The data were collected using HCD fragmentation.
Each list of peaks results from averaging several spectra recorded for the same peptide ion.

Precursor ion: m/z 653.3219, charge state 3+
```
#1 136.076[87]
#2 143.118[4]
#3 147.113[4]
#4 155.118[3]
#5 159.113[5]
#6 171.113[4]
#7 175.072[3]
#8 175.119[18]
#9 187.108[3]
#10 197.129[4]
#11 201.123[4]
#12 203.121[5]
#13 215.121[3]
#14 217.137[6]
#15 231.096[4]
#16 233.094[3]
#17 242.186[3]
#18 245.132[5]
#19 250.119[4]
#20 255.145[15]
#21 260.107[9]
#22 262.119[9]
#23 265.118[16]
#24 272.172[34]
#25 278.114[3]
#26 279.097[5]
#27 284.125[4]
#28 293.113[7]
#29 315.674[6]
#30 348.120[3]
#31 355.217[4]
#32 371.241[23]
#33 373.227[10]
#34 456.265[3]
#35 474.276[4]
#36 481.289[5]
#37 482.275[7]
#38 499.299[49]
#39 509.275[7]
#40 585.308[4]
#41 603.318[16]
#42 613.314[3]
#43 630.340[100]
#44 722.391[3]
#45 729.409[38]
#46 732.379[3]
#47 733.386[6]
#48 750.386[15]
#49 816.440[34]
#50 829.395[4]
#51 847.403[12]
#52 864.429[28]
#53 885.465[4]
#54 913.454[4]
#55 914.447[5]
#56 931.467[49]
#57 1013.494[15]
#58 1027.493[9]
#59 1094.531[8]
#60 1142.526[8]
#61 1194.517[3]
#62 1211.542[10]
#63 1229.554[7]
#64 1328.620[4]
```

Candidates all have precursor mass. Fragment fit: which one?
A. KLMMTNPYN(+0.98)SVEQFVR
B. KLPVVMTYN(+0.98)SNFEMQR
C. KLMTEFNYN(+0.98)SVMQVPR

Chosen: C (KLMTEFNYN(+0.98)SVMQVPR). The number of matched b and y ions is 7 for A, 2 for B and 20 for C.

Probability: 0.99
Fragment annotation: 136.076 (imm. Y) | 159.113 (int SV-CO) | 175.119 (y1) | 187.108 (int SV) | 197.129 (int VP) | 217.137 (int LM-CO) | 231.096 (int TE) | 233.094 (int MT) | 242.186 (b2) | 245.132 (int LM) | 250.119 (int NY-CO) | 255.145 (y2-NH3) | 260.107 (int MQ) | 262.119 (int FN) | 272.172 (y2) | 278.114 (int NY) | 279.097 (int YN(+0.98)) | 315.674 (y5++) | 355.217 (b3-H2O) | 371.241 (y3) | 373.227 (b3) | 456.265 (b4-H2O) | 474.276 (b4) | 481.289 (y4-H2O) | 482.275 (y4-NH3) | 499.299 (y4) | 585.308 (b5-H2O) | 603.318 (b5) | 613.314 (y5-NH3) | 630.340 (y5) | 722.391 (a6) | 729.409 (y6) | 732.379 (b6-H2O) | 750.386 (b6) | 816.440 (y7) | 847.403 (b7-NH3) | 864.429 (b7) | 913.454 (y8-H2O) | 914.447 (y8-NH3) | 931.467 (y8) | 1027.493 (b8) | 1094.531 (y9) | 1142.526 (b9) | 1211.542 (b10-H2O) | 1229.554 (b10) | 1328.620 (b11)